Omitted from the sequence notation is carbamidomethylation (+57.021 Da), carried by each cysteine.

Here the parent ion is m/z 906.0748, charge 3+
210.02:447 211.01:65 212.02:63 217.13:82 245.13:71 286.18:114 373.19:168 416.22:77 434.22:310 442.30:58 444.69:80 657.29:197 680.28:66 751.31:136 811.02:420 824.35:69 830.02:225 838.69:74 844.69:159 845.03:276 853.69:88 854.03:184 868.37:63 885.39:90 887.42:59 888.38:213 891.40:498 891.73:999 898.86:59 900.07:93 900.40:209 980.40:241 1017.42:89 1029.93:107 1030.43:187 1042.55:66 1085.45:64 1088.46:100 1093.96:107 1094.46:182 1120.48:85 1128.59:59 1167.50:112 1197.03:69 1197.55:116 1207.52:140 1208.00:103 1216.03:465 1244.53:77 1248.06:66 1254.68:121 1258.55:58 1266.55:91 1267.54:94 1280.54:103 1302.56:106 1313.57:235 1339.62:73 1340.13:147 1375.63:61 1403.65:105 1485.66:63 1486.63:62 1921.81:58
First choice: unassigned

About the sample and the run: Species listed for the study: Homo sapiens and Mus musculus. The digesting enzyme was trypsin. Note that the instrument was Q Exactive.